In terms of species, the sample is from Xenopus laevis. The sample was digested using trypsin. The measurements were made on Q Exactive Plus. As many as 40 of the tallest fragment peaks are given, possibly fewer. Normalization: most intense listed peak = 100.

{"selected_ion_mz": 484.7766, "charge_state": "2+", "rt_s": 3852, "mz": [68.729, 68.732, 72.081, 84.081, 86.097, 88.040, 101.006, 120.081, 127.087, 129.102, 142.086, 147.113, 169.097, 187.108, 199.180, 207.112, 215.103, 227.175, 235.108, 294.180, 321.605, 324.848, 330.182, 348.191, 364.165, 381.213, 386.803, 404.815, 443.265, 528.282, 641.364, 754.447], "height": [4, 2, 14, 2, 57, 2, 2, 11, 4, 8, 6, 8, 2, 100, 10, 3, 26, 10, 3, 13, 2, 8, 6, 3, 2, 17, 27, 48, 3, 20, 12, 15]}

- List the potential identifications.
  DVILFSFK
Assignment confidence: very high
Could also be: none

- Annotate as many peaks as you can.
  y1 147.113, y2 294.180, y3 381.213, y4 528.282, y5 641.364, y6 754.447, b2 215.103, y1-H2O 129.102, a1 88.040, a2 187.108, int. IL-CO 199.180, int. FS-CO 207.112, int. IL 227.175, int. FS 235.108, int. LFS-H2O 330.182, int. LFS 348.191, Imm-V 72.081, Imm-K-NH3 84.081, Imm-L/I 86.097, Imm-F 120.081

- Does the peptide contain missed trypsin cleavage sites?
  No.